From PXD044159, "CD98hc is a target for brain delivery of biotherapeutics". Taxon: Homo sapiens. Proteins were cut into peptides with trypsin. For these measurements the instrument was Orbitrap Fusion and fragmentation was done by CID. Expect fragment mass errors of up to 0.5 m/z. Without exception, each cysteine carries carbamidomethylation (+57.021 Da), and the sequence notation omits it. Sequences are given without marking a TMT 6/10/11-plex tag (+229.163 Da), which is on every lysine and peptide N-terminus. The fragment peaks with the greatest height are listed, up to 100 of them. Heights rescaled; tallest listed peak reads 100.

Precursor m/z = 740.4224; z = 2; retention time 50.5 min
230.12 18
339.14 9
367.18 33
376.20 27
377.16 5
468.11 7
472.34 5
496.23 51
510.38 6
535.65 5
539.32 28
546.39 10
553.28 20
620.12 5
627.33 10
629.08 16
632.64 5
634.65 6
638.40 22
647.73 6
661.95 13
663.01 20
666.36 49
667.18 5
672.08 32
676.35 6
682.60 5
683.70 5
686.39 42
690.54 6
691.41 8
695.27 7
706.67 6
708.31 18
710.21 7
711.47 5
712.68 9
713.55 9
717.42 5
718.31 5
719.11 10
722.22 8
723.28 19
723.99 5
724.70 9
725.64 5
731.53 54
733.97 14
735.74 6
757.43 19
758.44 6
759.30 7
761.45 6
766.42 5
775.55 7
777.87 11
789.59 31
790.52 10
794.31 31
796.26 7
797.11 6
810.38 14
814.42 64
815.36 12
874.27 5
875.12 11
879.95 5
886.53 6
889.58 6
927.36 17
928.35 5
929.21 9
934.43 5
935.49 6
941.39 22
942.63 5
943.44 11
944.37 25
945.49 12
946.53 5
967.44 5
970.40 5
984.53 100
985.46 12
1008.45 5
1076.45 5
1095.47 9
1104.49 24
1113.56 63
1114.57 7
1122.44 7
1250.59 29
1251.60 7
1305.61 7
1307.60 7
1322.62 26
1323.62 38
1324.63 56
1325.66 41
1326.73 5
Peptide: HEGLGAFYK (confidence 99%)
Molecular formula: C64[13C]8H108N14[15N]2O17
Explained intensity: 48%
Bonds covered: 8 of 8
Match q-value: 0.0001
Source protein: Mitochondrial adenyl nucleotide antiporter SLC25A24 (SLC25A24, Q6NUK1)
Protein positions: 337-345
Protein's organism: Homo sapiens
Observed mass: 1478.830 Da
Annotated peaks: 376.20: y1, 539.32: y2, 686.39: y3, 757.43: y4, 814.42: y5, 927.36: y6, 984.53: y7, 1113.56: y8, 367.18: b1, 496.23: b2, 553.28: b3, 666.36: b4, 723.28: b5, 794.31: b6, 941.39: b7, 1104.49: b8, 967.44: y7-NH3, 339.14: a1, 766.42: a6, 731.53: parent-H2O(2+), 377.16: y1+i, 667.18: b4+i, 758.44: y4+i, 815.36: y5+i, 928.35: y6+i, 985.46: y7+i, 1114.57: y8+i